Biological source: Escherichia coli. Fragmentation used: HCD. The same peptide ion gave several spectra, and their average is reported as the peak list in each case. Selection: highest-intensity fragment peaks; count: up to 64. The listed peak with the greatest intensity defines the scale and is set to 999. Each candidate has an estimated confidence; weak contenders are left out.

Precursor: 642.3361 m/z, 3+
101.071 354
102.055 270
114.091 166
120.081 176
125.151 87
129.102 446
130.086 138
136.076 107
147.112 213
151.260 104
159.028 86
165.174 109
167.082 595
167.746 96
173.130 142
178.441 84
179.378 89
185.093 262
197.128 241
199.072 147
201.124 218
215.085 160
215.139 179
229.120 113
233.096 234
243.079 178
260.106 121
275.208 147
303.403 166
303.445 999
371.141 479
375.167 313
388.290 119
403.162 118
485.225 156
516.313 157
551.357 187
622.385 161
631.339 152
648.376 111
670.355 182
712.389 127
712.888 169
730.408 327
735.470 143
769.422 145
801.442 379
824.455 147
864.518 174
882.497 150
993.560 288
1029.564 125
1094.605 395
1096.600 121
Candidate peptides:
1) EMQIESLTEELAYLKK 99%
Modified residues: none | Backbone bonds with an ion: 10 of 15 | Stretches of unproven order: E1-I4, E5-L7
Matched peaks: imm. Q at 101.071 | a1 at 102.055 | y1-H2O at 129.102 | y1-NH3 at 130.086 | imm. Y at 136.076 | y1 at 147.112 | a2 at 233.096 | b2-H2O at 243.079 | y2 at 275.208 | b3-H2O at 371.141 | y3 at 388.290 | y4 at 551.357 | y5 at 622.385 | y12++ at 712.389 | y12++ M+1 at 712.888 | y6 at 735.470 | y14-NH3++ at 824.455 | y7 at 864.518 | y8 at 993.560 | y9 at 1094.605